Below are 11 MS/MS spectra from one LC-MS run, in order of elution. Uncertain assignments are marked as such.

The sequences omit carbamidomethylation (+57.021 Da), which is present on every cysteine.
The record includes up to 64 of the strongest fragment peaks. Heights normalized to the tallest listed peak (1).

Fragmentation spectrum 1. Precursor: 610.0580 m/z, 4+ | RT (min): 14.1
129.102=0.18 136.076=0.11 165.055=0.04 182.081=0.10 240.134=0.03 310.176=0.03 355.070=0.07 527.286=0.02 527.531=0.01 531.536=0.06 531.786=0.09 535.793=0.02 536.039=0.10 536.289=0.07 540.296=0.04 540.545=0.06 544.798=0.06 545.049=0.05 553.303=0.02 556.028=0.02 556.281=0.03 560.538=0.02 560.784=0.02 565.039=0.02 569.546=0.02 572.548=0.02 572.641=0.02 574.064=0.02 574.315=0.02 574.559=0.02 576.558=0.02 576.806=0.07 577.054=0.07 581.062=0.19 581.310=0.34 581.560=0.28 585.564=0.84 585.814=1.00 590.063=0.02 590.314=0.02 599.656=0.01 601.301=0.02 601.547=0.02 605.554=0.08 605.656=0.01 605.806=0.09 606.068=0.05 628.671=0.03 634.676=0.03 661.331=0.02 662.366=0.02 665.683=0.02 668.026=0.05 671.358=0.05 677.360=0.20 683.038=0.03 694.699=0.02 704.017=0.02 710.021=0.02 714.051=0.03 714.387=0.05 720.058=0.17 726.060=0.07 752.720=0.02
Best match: none found

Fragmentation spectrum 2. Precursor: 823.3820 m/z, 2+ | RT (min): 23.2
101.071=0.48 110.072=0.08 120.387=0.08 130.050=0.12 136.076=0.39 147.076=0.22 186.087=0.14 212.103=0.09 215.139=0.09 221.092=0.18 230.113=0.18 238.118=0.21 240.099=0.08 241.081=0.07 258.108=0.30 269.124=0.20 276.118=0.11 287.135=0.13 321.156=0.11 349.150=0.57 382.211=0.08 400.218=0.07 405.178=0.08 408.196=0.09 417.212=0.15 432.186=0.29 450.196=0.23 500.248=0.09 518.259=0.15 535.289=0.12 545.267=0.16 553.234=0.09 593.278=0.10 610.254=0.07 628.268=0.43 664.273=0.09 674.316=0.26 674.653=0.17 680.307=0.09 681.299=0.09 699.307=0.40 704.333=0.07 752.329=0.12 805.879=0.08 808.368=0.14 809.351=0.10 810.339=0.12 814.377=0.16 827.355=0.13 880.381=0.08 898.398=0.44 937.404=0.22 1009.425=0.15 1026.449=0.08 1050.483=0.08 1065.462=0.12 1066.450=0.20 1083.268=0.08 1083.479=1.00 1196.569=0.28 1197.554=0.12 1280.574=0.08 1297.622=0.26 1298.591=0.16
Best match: YGQTLGQAQAHSQEQ (confidence 0.99)
Elemental formula: C68H104N22O26
Calculated mass: 1644.7492 Da
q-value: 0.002
Order taken from the database: Y1-G2, H11-Q13
Explained peaks:
101.071=0.48[immonium Q] 110.072=0.08[immonium H] 120.387=0.08[unassigned] 130.050=0.12[y1-NH3] 136.076=0.39[immonium Y] 147.076=0.22[y1] 186.087=0.14[int. GQ] 212.103=0.09[int. QT-H2O] 215.139=0.09[int. TL] 221.092=0.18[b2] 230.113=0.18[int. QT] 238.118=0.21[unassigned] 240.099=0.08[unassigned] 241.081=0.07[unassigned] 258.108=0.30[y2-H2O] 269.124=0.20[int. GQT-H2O] 276.118=0.11[y2] 287.135=0.13[int. GQT] 321.156=0.11[a3] 349.150=0.57[b3] 382.211=0.08[unassigned] 400.218=0.07[int. GQTL] 405.178=0.08[y7-H2O²⁺] 408.196=0.09[int. AQAH] 417.212=0.15[unassigned] 432.186=0.29[b4-H2O] 450.196=0.23[b4] 500.248=0.09[unassigned] 518.259=0.15[unassigned] 535.289=0.12[unassigned] 545.267=0.16[b5-H2O] 553.234=0.09[unassigned] 593.278=0.10[unassigned] 610.254=0.07[y5-H2O] 628.268=0.43[y5] 664.273=0.09[unassigned] 674.316=0.26[unassigned] 674.653=0.17[unassigned] 680.307=0.09[unassigned] 681.299=0.09[y6-H2O] 699.307=0.40[y6] 704.333=0.07[y13-H2O²⁺] 752.329=0.12[unassigned] 805.879=0.08[unassigned] 808.368=0.14[unassigned] 809.351=0.10[y7-H2O] 810.339=0.12[y7-NH3] 814.377=0.16[precursor-H2O²⁺] 827.355=0.13[y7] 880.381=0.08[y8-H2O] 898.398=0.44[y8] 937.404=0.22[unassigned] 1009.425=0.15[y9-NH3] 1026.449=0.08[y9] 1050.483=0.08[unassigned] 1065.462=0.12[y10-H2O] 1066.450=0.20[y10-NH3] 1083.268=0.08[unassigned] 1083.479=1.00[y10] 1196.569=0.28[y11] 1197.554=0.12[unassigned] 1280.574=0.08[y12-NH3] 1297.622=0.26[y12] 1298.591=0.16[unassigned]

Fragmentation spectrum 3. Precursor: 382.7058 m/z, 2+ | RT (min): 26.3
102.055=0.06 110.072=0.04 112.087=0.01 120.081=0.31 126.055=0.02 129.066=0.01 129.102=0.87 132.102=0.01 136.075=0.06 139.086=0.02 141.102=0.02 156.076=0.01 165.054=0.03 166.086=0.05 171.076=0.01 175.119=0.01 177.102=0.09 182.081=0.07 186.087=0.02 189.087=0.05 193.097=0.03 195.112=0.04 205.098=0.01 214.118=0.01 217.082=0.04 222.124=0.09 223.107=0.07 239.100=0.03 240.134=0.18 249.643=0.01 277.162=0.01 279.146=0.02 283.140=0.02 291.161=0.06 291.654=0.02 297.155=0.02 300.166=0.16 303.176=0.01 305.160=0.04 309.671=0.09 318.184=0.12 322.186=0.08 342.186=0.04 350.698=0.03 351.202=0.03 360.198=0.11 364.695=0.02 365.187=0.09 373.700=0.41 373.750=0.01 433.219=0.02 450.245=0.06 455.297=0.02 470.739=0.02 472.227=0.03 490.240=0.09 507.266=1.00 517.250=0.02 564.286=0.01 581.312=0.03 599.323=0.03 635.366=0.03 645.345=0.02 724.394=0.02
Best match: KEGARGF (confidence 0.60)
Explained peaks:
102.055=0.06[immonium E] 110.072=0.04[unassigned] 112.087=0.01[immonium R-NH3] 120.081=0.31[immonium F] 126.055=0.02[unassigned] 129.066=0.01[int. GA] 129.102=0.87[unassigned] 132.102=0.01[unassigned] 136.075=0.06[unassigned] 139.086=0.02[unassigned] 141.102=0.02[unassigned] 156.076=0.01[unassigned] 165.054=0.03[unassigned] 166.086=0.05[y1] 171.076=0.01[unassigned] 175.119=0.01[unassigned] 177.102=0.09[unassigned] 182.081=0.07[unassigned] 186.087=0.02[unassigned] 189.087=0.05[unassigned] 193.097=0.03[unassigned] 195.112=0.04[unassigned] 205.098=0.01[y2-H2O] 214.118=0.01[unassigned] 217.082=0.04[unassigned] 222.124=0.09[unassigned] 223.107=0.07[y2] 239.100=0.03[unassigned] 240.134=0.18[b2-H2O] 249.643=0.01[unassigned] 277.162=0.01[unassigned] 279.146=0.02[unassigned] 283.140=0.02[unassigned] 291.161=0.06[b6-H2O²⁺] 291.654=0.02[b6-NH3²⁺] 297.155=0.02[b3-H2O] 300.166=0.16[b6²⁺] 303.176=0.01[unassigned] 305.160=0.04[unassigned] 309.671=0.09[unassigned] 318.184=0.12[unassigned] 322.186=0.08[unassigned] 342.186=0.04[int. GARG] 350.698=0.03[unassigned] 351.202=0.03[unassigned] 360.198=0.11[unassigned] 364.695=0.02[unassigned] 365.187=0.09[unassigned] 373.700=0.41[precursor-H2O²⁺] 373.750=0.01[unassigned] 433.219=0.02[y4-NH3] 450.245=0.06[y4] 455.297=0.02[unassigned] 470.739=0.02[unassigned] 472.227=0.03[unassigned] 490.240=0.09[y5-NH3] 507.266=1.00[y5] 517.250=0.02[unassigned] 564.286=0.01[unassigned] 581.312=0.03[b6-H2O] 599.323=0.03[b6] 635.366=0.03[unassigned] 645.345=0.02[unassigned] 724.394=0.02[unassigned]

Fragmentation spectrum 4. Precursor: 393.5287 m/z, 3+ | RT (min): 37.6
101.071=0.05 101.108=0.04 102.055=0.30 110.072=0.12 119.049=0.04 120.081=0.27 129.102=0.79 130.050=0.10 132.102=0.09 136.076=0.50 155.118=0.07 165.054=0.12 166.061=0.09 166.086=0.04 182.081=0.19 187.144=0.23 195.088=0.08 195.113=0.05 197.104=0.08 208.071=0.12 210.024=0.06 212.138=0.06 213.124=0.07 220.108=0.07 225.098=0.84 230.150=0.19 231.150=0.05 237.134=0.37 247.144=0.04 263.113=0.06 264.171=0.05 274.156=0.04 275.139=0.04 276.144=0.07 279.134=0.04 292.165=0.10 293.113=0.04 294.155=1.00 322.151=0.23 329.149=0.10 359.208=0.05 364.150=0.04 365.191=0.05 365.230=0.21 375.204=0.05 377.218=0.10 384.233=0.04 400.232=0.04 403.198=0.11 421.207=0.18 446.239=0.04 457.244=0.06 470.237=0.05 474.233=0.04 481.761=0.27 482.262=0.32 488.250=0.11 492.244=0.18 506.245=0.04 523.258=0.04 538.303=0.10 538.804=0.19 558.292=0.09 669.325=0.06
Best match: KYEAETKFY (confidence 0.99)
Elemental formula: C56H79N11O17
Calculated mass: 1177.5655 Da
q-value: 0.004
Order taken from the database: K1-Y2
Explained peaks:
101.071=0.05[unassigned] 101.108=0.04[a1] 102.055=0.30[immonium E] 110.072=0.12[unassigned] 119.049=0.04[unassigned] 120.081=0.27[immonium F] 129.102=0.79[unassigned] 130.050=0.10[unassigned] 132.102=0.09[unassigned] 136.076=0.50[immonium Y] 155.118=0.07[unassigned] 165.054=0.12[unassigned] 166.061=0.09[unassigned] 166.086=0.04[unassigned] 182.081=0.19[y1] 187.144=0.23[unassigned] 195.088=0.08[unassigned] 195.113=0.05[unassigned] 197.104=0.08[unassigned] 208.071=0.12[unassigned] 210.024=0.06[unassigned] 212.138=0.06[unassigned] 213.124=0.07[unassigned] 220.108=0.07[unassigned] 225.098=0.84[unassigned] 230.150=0.19[unassigned] 231.150=0.05[unassigned] 237.134=0.37[unassigned] 247.144=0.04[unassigned] 263.113=0.06[unassigned] 264.171=0.05[a2] 274.156=0.04[b2-H2O] 275.139=0.04[b2-NH3] 276.144=0.07[unassigned] 279.134=0.04[unassigned] 292.165=0.10[b2] 293.113=0.04[unassigned] 294.155=1.00[unassigned] 322.151=0.23[unassigned] 329.149=0.10[y2] 359.208=0.05[int. TKF-H2O] 364.150=0.04[int. YEA] 365.191=0.05[unassigned] 365.230=0.21[unassigned] 375.204=0.05[unassigned] 377.218=0.10[int. TKF] 384.233=0.04[unassigned] 400.232=0.04[unassigned] 403.198=0.11[b3-H2O] 421.207=0.18[b3] 446.239=0.04[unassigned] 457.244=0.06[y3] 470.237=0.05[unassigned] 474.233=0.04[b4-H2O] 481.761=0.27[unassigned] 482.262=0.32[unassigned] 488.250=0.11[unassigned] 492.244=0.18[b4] 506.245=0.04[unassigned] 523.258=0.04[unassigned] 538.303=0.10[unassigned] 538.804=0.19[unassigned] 558.292=0.09[y4] 669.325=0.06[y5-H2O]

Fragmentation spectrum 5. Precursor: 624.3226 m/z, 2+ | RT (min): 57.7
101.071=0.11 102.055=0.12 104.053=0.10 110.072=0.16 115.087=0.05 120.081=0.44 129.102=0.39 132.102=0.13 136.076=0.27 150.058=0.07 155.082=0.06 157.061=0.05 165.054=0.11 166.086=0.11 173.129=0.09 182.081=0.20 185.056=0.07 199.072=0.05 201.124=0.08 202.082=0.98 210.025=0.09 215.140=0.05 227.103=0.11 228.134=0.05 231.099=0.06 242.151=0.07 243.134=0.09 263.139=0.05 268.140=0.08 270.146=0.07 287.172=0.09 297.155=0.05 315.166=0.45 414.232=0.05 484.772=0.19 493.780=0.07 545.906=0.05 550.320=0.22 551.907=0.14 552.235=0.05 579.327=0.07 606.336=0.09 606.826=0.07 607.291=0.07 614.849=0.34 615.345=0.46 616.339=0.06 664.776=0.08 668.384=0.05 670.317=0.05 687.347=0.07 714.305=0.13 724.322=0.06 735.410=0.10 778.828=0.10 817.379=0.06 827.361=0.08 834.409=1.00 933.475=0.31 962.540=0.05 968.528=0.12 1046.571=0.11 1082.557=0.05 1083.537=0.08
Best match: SNIVPRTAENF (confidence 0.90)
Elemental formula: C54H86N16O18
Calculated mass: 1246.6306 Da
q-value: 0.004
Order taken from the database: S1-N2, P5-N10
Explained peaks:
101.071=0.11[unassigned] 102.055=0.12[immonium E] 104.053=0.10[unassigned] 110.072=0.16[unassigned] 115.087=0.05[unassigned] 120.081=0.44[immonium F] 129.102=0.39[unassigned] 132.102=0.13[unassigned] 136.076=0.27[unassigned] 150.058=0.07[unassigned] 155.082=0.06[unassigned] 157.061=0.05[unassigned] 165.054=0.11[unassigned] 166.086=0.11[y1] 173.129=0.09[unassigned] 182.081=0.20[unassigned] 185.056=0.07[b2-NH3] 199.072=0.05[unassigned] 201.124=0.08[unassigned] 202.082=0.98[b2] 210.025=0.09[unassigned] 215.140=0.05[unassigned] 227.103=0.11[unassigned] 228.134=0.05[int. NI] 231.099=0.06[unassigned] 242.151=0.07[unassigned] 243.134=0.09[unassigned] 263.139=0.05[unassigned] 268.140=0.08[unassigned] 270.146=0.07[unassigned] 287.172=0.09[a3] 297.155=0.05[b3-H2O] 315.166=0.45[b3] 414.232=0.05[b4] 484.772=0.19[unassigned] 493.780=0.07[unassigned] 545.906=0.05[unassigned] 550.320=0.22[unassigned] 551.907=0.14[unassigned] 552.235=0.05[unassigned] 579.327=0.07[unassigned] 606.336=0.09[unassigned] 606.826=0.07[unassigned] 607.291=0.07[unassigned] 614.849=0.34[unassigned] 615.345=0.46[unassigned] 616.339=0.06[unassigned] 664.776=0.08[unassigned] 668.384=0.05[unassigned] 670.317=0.05[unassigned] 687.347=0.07[unassigned] 714.305=0.13[unassigned] 724.322=0.06[unassigned] 735.410=0.10[unassigned] 778.828=0.10[unassigned] 817.379=0.06[y7-NH3] 827.361=0.08[unassigned] 834.409=1.00[y7] 933.475=0.31[y8] 962.540=0.05[unassigned] 968.528=0.12[unassigned] 1046.571=0.11[y9] 1082.557=0.05[b10] 1083.537=0.08[unassigned]

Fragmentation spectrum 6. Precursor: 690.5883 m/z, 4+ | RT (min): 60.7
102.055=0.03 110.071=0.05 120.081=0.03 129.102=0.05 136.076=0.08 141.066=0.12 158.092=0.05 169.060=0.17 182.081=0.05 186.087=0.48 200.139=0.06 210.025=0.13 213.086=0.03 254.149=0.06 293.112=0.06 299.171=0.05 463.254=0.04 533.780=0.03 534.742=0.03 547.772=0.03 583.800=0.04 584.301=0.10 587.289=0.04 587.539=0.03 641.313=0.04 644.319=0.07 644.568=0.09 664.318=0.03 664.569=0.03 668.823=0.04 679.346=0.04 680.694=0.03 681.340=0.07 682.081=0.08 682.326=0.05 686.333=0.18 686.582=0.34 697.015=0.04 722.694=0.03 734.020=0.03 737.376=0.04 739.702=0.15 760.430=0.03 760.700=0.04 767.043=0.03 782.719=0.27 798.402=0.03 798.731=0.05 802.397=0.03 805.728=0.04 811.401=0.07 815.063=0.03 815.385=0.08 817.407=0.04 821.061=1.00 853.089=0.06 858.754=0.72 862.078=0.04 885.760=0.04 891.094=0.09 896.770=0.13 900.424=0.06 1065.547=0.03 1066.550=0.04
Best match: none found

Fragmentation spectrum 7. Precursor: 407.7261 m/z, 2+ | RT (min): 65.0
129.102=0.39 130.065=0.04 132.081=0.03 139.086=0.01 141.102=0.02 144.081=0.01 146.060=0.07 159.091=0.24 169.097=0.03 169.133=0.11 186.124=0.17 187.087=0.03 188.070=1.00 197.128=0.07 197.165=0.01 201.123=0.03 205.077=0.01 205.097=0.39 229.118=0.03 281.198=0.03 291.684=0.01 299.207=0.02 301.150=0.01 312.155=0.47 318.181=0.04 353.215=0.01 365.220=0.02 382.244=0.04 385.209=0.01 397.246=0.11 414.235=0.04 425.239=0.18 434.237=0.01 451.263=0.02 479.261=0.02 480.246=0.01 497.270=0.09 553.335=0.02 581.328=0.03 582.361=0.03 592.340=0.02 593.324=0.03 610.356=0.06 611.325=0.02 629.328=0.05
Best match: GKPVDIW (confidence 0.35); or GKPVDLW (confidence 0.35)
Explained peaks (first sequence):
129.102=0.39[unassigned] 130.065=0.04[unassigned] 132.081=0.03[unassigned] 139.086=0.01[unassigned] 141.102=0.02[unassigned] 144.081=0.01[unassigned] 146.060=0.07[unassigned] 159.091=0.24[immonium W] 169.097=0.03[b2-NH3] 169.133=0.11[unassigned] 186.124=0.17[b2] 187.087=0.03[y1-H2O] 188.070=1.00[unassigned] 197.128=0.07[unassigned] 197.165=0.01[unassigned] 201.123=0.03[unassigned] 205.077=0.01[unassigned] 205.097=0.39[y1] 229.118=0.03[unassigned] 281.198=0.03[unassigned] 291.684=0.01[unassigned] 299.207=0.02[unassigned] 301.150=0.01[unassigned] 312.155=0.47[int. PVD] 318.181=0.04[y2] 353.215=0.01[unassigned] 365.220=0.02[b4-NH3] 382.244=0.04[b4] 385.209=0.01[unassigned] 397.246=0.11[unassigned] 414.235=0.04[unassigned] 425.239=0.18[int. PVDI] 434.237=0.01[unassigned] 451.263=0.02[unassigned] 479.261=0.02[b5-H2O] 480.246=0.01[b5-NH3] 497.270=0.09[b5] 553.335=0.02[unassigned] 581.328=0.03[unassigned] 582.361=0.03[a6] 592.340=0.02[b6-H2O] 593.324=0.03[b6-NH3] 610.356=0.06[b6] 611.325=0.02[unassigned] 629.328=0.05[y5]

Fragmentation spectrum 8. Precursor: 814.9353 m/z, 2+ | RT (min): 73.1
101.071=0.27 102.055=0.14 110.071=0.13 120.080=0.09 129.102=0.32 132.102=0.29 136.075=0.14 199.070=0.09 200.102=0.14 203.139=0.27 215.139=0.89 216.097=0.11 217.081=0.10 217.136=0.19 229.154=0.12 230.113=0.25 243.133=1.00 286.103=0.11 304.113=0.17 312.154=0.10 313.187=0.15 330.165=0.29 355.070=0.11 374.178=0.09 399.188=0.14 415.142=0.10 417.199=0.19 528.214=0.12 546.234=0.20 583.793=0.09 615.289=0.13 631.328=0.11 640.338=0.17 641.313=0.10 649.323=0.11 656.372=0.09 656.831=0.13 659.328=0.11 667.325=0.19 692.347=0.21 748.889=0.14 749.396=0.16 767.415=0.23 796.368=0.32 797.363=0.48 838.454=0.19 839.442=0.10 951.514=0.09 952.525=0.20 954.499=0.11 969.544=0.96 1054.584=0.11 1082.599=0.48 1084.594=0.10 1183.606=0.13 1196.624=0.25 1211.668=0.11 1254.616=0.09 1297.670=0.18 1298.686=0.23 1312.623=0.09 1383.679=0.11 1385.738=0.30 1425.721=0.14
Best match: unassigned

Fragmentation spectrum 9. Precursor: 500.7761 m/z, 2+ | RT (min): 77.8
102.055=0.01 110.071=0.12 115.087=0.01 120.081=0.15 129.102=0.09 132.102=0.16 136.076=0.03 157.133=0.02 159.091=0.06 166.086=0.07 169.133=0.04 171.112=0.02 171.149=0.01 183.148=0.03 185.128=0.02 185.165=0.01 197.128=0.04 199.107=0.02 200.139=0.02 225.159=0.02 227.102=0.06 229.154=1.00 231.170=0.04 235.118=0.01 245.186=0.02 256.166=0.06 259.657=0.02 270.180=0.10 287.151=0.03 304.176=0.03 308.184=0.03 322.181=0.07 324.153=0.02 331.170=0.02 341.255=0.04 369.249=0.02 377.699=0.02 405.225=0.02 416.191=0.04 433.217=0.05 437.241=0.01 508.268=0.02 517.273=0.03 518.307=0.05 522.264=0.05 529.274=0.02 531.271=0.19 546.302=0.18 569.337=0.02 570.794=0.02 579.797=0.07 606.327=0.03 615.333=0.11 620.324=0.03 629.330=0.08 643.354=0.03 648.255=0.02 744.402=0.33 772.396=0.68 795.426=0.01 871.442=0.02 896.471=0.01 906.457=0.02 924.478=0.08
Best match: FRELPEPL (confidence 0.90)
Elemental formula: C47H73N11O13
Calculated mass: 999.5389 Da
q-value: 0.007
Order taken from the database: F1-R2
Explained peaks:
102.055=0.01[immonium E] 110.071=0.12[unassigned] 115.087=0.01[unassigned] 120.081=0.15[immonium F] 129.102=0.09[unassigned] 132.102=0.16[y1] 136.076=0.03[unassigned] 157.133=0.02[unassigned] 159.091=0.06[unassigned] 166.086=0.07[unassigned] 169.133=0.04[unassigned] 171.112=0.02[unassigned] 171.149=0.01[unassigned] 183.148=0.03[unassigned] 185.128=0.02[unassigned] 185.165=0.01[unassigned] 197.128=0.04[unassigned] 199.107=0.02[int. PE-CO] 200.139=0.02[unassigned] 225.159=0.02[unassigned] 227.102=0.06[int. PE] 229.154=1.00[y2] 231.170=0.04[unassigned] 235.118=0.01[unassigned] 245.186=0.02[unassigned] 256.166=0.06[unassigned] 259.657=0.02[unassigned] 270.180=0.10[unassigned] 287.151=0.03[b2-NH3] 304.176=0.03[b2] 308.184=0.03[unassigned] 322.181=0.07[b5²⁺] 324.153=0.02[int. PEP] 331.170=0.02[unassigned] 341.255=0.04[unassigned] 369.249=0.02[unassigned] 377.699=0.02[b6-H2O²⁺] 405.225=0.02[a3] 416.191=0.04[b3-NH3] 433.217=0.05[b3] 437.241=0.01[y4-H2O] 508.268=0.02[unassigned] 517.273=0.03[unassigned] 518.307=0.05[a4] 522.264=0.05[unassigned] 529.274=0.02[b4-NH3] 531.271=0.19[unassigned] 546.302=0.18[b4] 569.337=0.02[unassigned] 570.794=0.02[unassigned] 579.797=0.07[unassigned] 606.327=0.03[unassigned] 615.333=0.11[unassigned] 620.324=0.03[unassigned] 629.330=0.08[unassigned] 643.354=0.03[b5] 648.255=0.02[unassigned] 744.402=0.33[a6] 772.396=0.68[b6] 795.426=0.01[unassigned] 871.442=0.02[unassigned] 896.471=0.01[unassigned] 906.457=0.02[unassigned] 924.478=0.08[unassigned]

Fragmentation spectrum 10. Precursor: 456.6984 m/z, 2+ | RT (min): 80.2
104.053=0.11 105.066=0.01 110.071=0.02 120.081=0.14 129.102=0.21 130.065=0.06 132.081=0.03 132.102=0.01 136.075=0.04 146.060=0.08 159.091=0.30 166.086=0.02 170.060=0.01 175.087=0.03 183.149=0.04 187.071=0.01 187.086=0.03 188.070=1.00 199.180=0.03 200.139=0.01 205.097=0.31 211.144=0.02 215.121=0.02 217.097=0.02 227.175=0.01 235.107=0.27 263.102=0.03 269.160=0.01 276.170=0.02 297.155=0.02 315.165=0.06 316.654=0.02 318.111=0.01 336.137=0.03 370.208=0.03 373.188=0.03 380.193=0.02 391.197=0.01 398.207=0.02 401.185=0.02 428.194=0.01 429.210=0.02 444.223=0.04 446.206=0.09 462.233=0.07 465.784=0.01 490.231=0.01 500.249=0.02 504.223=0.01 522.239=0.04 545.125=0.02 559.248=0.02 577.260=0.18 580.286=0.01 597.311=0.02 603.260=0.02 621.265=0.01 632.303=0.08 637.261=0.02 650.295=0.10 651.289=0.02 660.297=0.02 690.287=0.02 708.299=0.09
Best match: DFKADMW (confidence 0.85)
Elemental formula: C42H57N9O12S
Calculated mass: 911.3847 Da
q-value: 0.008
Order taken from the database: D1-F2
Explained peaks:
104.053=0.11[immonium M] 105.066=0.01[unassigned] 110.071=0.02[unassigned] 120.081=0.14[immonium F] 129.102=0.21[unassigned] 130.065=0.06[unassigned] 132.081=0.03[unassigned] 132.102=0.01[unassigned] 136.075=0.04[unassigned] 146.060=0.08[unassigned] 159.091=0.30[immonium W] 166.086=0.02[unassigned] 170.060=0.01[unassigned] 175.087=0.03[unassigned] 183.149=0.04[unassigned] 187.071=0.01[int. AD] 187.086=0.03[y1-H2O] 188.070=1.00[unassigned] 199.180=0.03[unassigned] 200.139=0.01[int. KA] 205.097=0.31[y1] 211.144=0.02[unassigned] 215.121=0.02[unassigned] 217.097=0.02[unassigned] 227.175=0.01[unassigned] 235.107=0.27[a2] 263.102=0.03[b2] 269.160=0.01[unassigned] 276.170=0.02[int. FK] 297.155=0.02[unassigned] 315.165=0.06[int. KAD] 316.654=0.02[unassigned] 318.111=0.01[int. ADM] 336.137=0.03[y2] 370.208=0.03[unassigned] 373.188=0.03[b3-H2O] 380.193=0.02[unassigned] 391.197=0.01[b3] 398.207=0.02[unassigned] 401.185=0.02[unassigned] 428.194=0.01[unassigned] 429.210=0.02[unassigned] 444.223=0.04[b4-H2O] 446.206=0.09[int. KADM] 462.233=0.07[b4] 465.784=0.01[unassigned] 490.231=0.01[unassigned] 500.249=0.02[unassigned] 504.223=0.01[unassigned] 522.239=0.04[unassigned] 545.125=0.02[unassigned] 559.248=0.02[b5-H2O] 577.260=0.18[b5] 580.286=0.01[unassigned] 597.311=0.02[unassigned] 603.260=0.02[unassigned] 621.265=0.01[unassigned] 632.303=0.08[unassigned] 637.261=0.02[unassigned] 650.295=0.10[y5] 651.289=0.02[unassigned] 660.297=0.02[unassigned] 690.287=0.02[b6-H2O] 708.299=0.09[b6]

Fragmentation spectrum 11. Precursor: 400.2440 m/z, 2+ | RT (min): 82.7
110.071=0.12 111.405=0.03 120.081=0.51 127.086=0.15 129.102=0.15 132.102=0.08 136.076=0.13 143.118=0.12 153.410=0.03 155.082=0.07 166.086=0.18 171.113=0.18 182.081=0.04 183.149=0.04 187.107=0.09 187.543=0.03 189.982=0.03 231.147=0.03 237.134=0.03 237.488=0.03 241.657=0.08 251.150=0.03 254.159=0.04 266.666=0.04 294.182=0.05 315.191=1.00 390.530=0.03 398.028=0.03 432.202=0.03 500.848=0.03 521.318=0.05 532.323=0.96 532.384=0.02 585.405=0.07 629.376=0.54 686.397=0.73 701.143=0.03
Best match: LGPPRLF (confidence 0.90)
Elemental formula: C39H62N10O8
Calculated mass: 798.4752 Da
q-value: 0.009
Order taken from the database: P4-R5
Explained peaks:
110.071=0.12[unassigned] 111.405=0.03[unassigned] 120.081=0.51[immonium F] 127.086=0.15[int. GP-CO] 129.102=0.15[unassigned] 132.102=0.08[unassigned] 136.076=0.13[unassigned] 143.118=0.12[a2] 153.410=0.03[unassigned] 155.082=0.07[int. GP] 166.086=0.18[y1] 171.113=0.18[b2] 182.081=0.04[unassigned] 183.149=0.04[unassigned] 187.107=0.09[unassigned] 187.543=0.03[unassigned] 189.982=0.03[unassigned] 231.147=0.03[unassigned] 237.134=0.03[unassigned] 237.488=0.03[unassigned] 241.657=0.08[unassigned] 251.150=0.03[unassigned] 254.159=0.04[int. PR] 266.666=0.04[y4²⁺] 294.182=0.05[unassigned] 315.191=1.00[y5²⁺] 390.530=0.03[unassigned] 398.028=0.03[unassigned] 432.202=0.03[unassigned] 500.848=0.03[unassigned] 521.318=0.05[b5] 532.323=0.96[y4] 532.384=0.02[unassigned] 585.405=0.07[unassigned] 629.376=0.54[y5] 686.397=0.73[y6] 701.143=0.03[unassigned]

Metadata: The specimen is from Homo sapiens. Recorded for this sample: material: prefrontal cortex, sarkosyl-insoluble filament extract; clinical group: FTLD-TDP type C; extract: sarkosyl-insoluble, chymotrypsin digest; fraction: 2. The protease here was chymotrypsin. Instrument = Q Exactive Plus; fragmentation = HCD.